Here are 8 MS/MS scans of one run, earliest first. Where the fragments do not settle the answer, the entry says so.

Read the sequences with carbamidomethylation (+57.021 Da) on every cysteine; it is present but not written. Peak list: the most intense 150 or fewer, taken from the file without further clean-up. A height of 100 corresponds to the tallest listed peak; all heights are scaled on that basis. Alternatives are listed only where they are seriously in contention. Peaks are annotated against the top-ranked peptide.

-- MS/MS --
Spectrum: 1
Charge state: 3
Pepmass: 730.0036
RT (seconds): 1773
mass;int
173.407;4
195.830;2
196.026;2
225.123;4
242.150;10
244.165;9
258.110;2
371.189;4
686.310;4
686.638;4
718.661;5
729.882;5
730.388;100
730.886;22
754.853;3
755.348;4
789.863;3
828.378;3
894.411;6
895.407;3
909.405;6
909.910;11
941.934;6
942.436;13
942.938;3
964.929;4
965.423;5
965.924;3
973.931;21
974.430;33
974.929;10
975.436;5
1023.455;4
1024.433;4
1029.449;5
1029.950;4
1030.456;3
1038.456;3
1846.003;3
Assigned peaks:
244.165 y2 +PK
894.411 y8
1023.455 y9 +Q(deam)
909.405 y15(2+)
973.931 y16(2+) +E
242.150 b2 +LQ
371.189 b3 +E
754.853 y13-NH3(2+)
941.934 y16-CH4SO(2+)
964.929 y16-H2O(2+)
1029.449 y17-NH3(2+)
225.123 b2-NH3
258.110 internal QE
755.348 y13-NH3(2+)+i
895.407 y8+i
909.910 y15(2+)+i
942.436 y16-CH4SO(2+)+i
942.938 y16-CH4SO(2+)+2i
965.423 y16-H2O(2+)+i
965.924 y16-H2O(2+)+2i
974.430 y16(2+)+i
974.929 y16(2+)+2i
975.436 y16(2+)+3i
1029.950 y17-NH3(2+)+i
1030.456 y17-NH3(2+)+2i
ID: LQEYEQM(ox)KVQ(deam)GDFEAMPK (0.80); else LQEYEQ(deam)M(ox)KVQGDFEAMPK (0.10)
These differ only in where the modification sits.
Taxon: Ferrimicrobium acidiphilum

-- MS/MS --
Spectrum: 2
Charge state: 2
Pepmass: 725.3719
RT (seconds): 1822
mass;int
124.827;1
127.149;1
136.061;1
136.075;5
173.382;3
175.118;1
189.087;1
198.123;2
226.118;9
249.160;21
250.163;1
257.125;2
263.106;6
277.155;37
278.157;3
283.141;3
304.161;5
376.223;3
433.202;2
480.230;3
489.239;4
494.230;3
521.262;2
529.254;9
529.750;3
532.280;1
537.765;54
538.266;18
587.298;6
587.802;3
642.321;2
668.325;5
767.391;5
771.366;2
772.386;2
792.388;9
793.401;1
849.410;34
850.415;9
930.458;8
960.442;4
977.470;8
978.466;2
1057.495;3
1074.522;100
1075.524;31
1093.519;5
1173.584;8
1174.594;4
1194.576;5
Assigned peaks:
175.118 y1 +R
304.161 y2 +E
433.202 y3 +Q(deam)
792.388 y6 +PYV
849.410 y7 +G
977.470 y8 +Q
489.239 y8(2+)
1074.522 y9 +P
537.765 y9(2+)
1173.584 y10 +V
587.298 y10(2+)
277.155 b2 +YL
376.223 b3 +V
960.442 y8-NH3
480.230 y8-H2O(2+)
1057.495 y9-NH3
529.254 y9-NH3(2+)
249.160 a2
198.123 internal PQ-CO
226.118 internal PQ
283.141 internal PQG
642.321 internal PQGPYV
136.075 immonium Y
250.163 a2+i
278.157 b2+i
538.266 y9(2+)+i
587.802 y10(2+)+i
850.415 y7+i
978.466 y8+i
1075.524 y9+i
1174.594 y10+i
ID: YLVPQGPYVQ(deam)ER (0.99)
Precursor mass error: -0.5 ppm; Taxon: Ferrimicrobium acidiphilum; Residues the ladder does not order: Y1-L2, P7-V9

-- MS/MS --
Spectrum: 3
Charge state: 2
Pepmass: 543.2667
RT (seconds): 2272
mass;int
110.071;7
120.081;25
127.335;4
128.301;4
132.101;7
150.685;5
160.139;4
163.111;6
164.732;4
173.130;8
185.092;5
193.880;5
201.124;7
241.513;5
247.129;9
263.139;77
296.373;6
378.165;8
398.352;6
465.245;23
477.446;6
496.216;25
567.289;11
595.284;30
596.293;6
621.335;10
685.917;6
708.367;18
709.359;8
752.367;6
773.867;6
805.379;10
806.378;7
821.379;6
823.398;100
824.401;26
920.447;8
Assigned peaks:
263.139 y2 +PF
378.165 y3 +D
496.216 b5
595.284 b6 +V
708.367 b7 +L
823.398 b8 +D
920.447 b9 +P
709.359 y6-H2O
805.379 b8-H2O
567.289 a6
465.245 internal HVLD
110.071 immonium H
120.081 immonium F
596.293 b6+i
806.378 b8-H2O+i
824.401 b8+i
ID: DSGVHVLDPF (0.99)
Precursor mass error: -0.1 ppm; Residues the ladder does not order: D1-H5

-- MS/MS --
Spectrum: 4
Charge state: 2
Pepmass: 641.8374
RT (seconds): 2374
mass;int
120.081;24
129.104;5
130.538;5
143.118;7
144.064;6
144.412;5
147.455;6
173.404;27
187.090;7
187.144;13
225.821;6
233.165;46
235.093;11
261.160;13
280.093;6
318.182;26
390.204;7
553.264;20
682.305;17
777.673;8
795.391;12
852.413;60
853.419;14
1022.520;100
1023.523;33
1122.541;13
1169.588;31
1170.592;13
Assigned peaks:
553.264 y4
682.305 y5 +E
795.391 y6 +L
852.413 y7 +G
1022.520 y9 +GL
1169.588 y10 +F
261.160 b2 +IF
318.182 b3 +G
129.104 y1-H2O
233.165 a2
120.081 immonium F
853.419 y7+i
1023.523 y9+i
1170.592 y10+i
ID: IFGLGLETW(diox)SK (0.85)
Precursor mass error: -0.2 ppm; Taxon: Ferrimicrobium acidiphilum; Residues the ladder does not order: T8-K11

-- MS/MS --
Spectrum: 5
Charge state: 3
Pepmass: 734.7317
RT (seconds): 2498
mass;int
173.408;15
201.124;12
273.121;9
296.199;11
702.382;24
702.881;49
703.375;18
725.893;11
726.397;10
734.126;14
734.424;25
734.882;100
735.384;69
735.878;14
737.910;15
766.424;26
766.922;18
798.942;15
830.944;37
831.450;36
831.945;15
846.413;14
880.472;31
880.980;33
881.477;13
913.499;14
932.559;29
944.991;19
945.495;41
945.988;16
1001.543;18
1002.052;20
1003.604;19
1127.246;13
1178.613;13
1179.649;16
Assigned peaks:
1178.613 y10
702.382 y12(2+) +PK
737.910 y13(2+) +A
766.424 y14(2+) +G
830.944 y15(2+) +E
880.472 y16(2+) +V
944.991 y17(2+) +E
1001.543 y18(2+) +I
201.124 b2 +VT
734.424 y14-CH4SO(2+)
798.942 y15-CH4SO(2+)
296.199 b3-H2O
766.922 y14(2+)+i
831.450 y15(2+)+i
831.945 y15(2+)+2i
880.980 y16(2+)+i
881.477 y16(2+)+2i
945.495 y17(2+)+i
1002.052 y18(2+)+i
ID: VTIEVEGAPKPSM(ox)VAEILFR (0.85)
Precursor mass error: -1.5 ppm; Taxon: Ferrimicrobium acidiphilum; Residues the ladder does not order: V1-T2, P9-K10, P11-R20

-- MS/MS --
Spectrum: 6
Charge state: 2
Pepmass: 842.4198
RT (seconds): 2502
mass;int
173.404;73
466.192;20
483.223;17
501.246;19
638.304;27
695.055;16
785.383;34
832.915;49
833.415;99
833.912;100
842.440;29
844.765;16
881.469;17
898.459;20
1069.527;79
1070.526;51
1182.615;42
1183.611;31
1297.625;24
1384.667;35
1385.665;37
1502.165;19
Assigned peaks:
501.246 y3 +YYR
638.304 y4 +H
1069.527 y8
1182.615 y9 +L
1297.625 y10 +D
1384.667 y11 +S
785.383 b8
898.459 b9 +L
483.223 b5-H2O
832.915 parent-H2O(2+)
833.415 parent-NH3(2+)
833.912 parent-NH3(2+)+i
1070.526 y8+i
1183.611 y9+i
1385.665 y11+i
ID: QGLSDLGNLFHYYR with an M+1 precursor (0.99)
Taxon: Ferrimicrobium acidiphilum; Residues the ladder does not order: Q1-L3, G7-N8, Y12-R14

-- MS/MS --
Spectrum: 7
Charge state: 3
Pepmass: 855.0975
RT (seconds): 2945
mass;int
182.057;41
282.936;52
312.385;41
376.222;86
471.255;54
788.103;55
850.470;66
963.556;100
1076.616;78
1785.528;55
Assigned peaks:
850.470 y7
963.556 y8 +I
1076.616 y9 +I
471.255 b5
ID: TAGQIIEDDGSAEAEIINYLAQ(deam)IK (0.30); else TAGQIIEDDGSAEAEIIN(deam)YLAQIK (0.25)
These differ only in where the modification sits.

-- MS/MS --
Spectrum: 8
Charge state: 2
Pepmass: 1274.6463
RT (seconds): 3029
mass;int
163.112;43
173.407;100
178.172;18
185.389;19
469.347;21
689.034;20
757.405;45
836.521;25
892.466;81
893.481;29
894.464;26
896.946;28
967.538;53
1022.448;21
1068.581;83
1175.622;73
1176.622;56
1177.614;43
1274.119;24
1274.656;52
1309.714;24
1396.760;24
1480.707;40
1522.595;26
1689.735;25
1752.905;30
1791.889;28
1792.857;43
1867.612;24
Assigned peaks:
757.405 y6
967.538 y8 +PL
1068.581 y9 +T
1309.714 y11 +QI
1396.760 y12 +S
1752.905 y15 +NEL
1480.707 b12
1791.889 b15 +TPL
ID: PTWFTYNELSQITPLPIAWDR (0.90)
Precursor mass error: -0.7 ppm; Residues the ladder does not order: P1-Y6, N7-L9, Q11-I12, P14-L15, P16-R21

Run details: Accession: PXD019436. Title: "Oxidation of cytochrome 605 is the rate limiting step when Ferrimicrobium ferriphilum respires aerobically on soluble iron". The sample is from Ferrimicrobium acidiphilum DSM 19497. Sample details: strain: DSM 19497; material: cells. For digestion, trypsin was used. Acquisition: HCD on Orbitrap Fusion.